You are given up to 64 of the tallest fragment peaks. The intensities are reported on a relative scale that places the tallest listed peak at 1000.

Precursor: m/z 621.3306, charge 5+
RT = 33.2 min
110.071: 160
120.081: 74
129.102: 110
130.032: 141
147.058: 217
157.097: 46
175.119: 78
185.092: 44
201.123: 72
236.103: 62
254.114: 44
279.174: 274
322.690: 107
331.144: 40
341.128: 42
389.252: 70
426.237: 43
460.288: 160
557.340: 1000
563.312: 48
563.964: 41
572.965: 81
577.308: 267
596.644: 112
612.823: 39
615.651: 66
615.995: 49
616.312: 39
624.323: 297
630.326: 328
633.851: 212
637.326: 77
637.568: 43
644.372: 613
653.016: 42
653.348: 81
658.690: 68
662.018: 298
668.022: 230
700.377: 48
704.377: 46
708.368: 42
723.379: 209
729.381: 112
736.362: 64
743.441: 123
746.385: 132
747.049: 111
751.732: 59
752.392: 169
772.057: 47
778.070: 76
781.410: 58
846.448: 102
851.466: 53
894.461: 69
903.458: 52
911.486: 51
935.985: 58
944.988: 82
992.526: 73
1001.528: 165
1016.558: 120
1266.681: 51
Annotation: 110.071 = imm(H) | 120.081 = imm(F) | 129.102 = internal-GV-CO | 157.097 = internal-GV | 175.119 = y_1+ | 185.092 = internal-PS | 201.123 = internal-SL | 279.174 = y_5++ | 322.690 = y_6++ | 389.252 = y_3+ | 460.288 = y_4+ | 557.340 = y_5+ | 572.965 = b_16+++ | 577.308 = b_11++ | 596.644 = b_17+++ | 630.326 = b_18+++ | 633.851 = b_12++ | 644.372 = y_6+ | 668.022 = b_19+++ | 700.377 = b_20+++ | 729.381 = b_21+++ | 743.441 = y_7+ | 781.410 = b_15-H2O++ | 846.448 = b_8+ | 894.461 = b_17++ | 935.985 = b_18-H2O++ | 944.988 = b_18++ | 992.526 = b_19-H2O++ | 1001.528 = b_19++ | 1016.558 = b_10+
Suggested sequence: ARGVSLFDGLHIPESHATLPSC[+71.0371]VSPATIR
Assignment confidence: 0.85
Molecular formula: C136H220N40O41S | Theoretical neutral mass: 3101.6080 Da | Bonds covered: 16 of 28 | Protein match: Enolase C-terminal domain-containing protein (Amuc_1816, B2UN23) | Position in protein: 80-108 | Organism: Akkermansia muciniphila | Observed mass: 3101.617 Da | Order not shown by the fragments: A1-D8, G9-L10, P13-H16, T27-I28

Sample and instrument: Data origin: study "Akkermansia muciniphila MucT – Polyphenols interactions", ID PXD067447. The sample was sourced from Akkermansia muciniphila ATCC BAA-835. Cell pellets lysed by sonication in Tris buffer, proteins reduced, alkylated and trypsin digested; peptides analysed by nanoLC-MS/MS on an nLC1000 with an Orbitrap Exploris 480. Sample conditions: strain: MucT (ATCC BAA-835); material: cells; medium: basal medium; treatment: vehicle control; time: 21 h. Proteolytic enzyme: trypsin. Which instrument and fragmentation? Orbitrap Exploris 480 and HCD.